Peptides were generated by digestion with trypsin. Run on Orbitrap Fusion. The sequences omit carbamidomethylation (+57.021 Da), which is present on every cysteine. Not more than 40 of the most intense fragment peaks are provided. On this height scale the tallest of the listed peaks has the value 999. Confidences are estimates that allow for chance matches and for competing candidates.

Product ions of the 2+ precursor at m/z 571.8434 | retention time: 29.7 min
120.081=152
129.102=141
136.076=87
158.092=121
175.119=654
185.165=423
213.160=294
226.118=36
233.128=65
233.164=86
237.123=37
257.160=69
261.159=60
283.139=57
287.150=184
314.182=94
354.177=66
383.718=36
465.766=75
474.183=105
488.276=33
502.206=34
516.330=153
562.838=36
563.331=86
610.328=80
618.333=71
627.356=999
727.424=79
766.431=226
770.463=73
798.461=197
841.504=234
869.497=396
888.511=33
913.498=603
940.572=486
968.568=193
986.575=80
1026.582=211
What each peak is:
| m/z | ion |
|---|---|
| 175.119 | y_1 +R |
| 627.356 | y_6 |
| 314.182 | y_6²⁺ |
| 465.766 | y_8²⁺ +FR |
| 213.160 | b_2 +VL |
| 516.330 | b_4 +FR |
| 727.424 | b_6 +PN |
| 798.461 | b_7 +A |
| 869.497 | b_8 +A |
| 968.568 | b_9 +V |
| 158.092 | y_1-NH3 |
| 257.160 | y_2-NH3 |
| 610.328 | y_6-NH3 |
| 766.431 | y_7-NH3 |
| 383.718 | y_7-NH3²⁺ |
| 913.498 | y_8-NH3 |
| 1026.582 | y_9-NH3 |
| 185.165 | a_2 |
| 770.463 | a_7 |
| 841.504 | a_8 |
| 940.572 | a_9 |
| 562.838 | p-H2O²⁺ |
| 563.331 | p-NH3²⁺ |
| 233.164 | internal-LF-CO |
| 261.159 | internal-LF |
| 283.139 | internal-PNA |
| 354.177 | internal-PNAA |
| 120.081 | immonium F |
Sequence: VLFRPNAAVR 0.99
PTMs: none
Formula: C52H87N17O12
Calculated mass: 1141.6720 Da
Error: +0.2 ppm
Measured neutral mass: 1141.672 Da
Order not fixed by the main ion series: V1-L2, F3-R4, P5-N6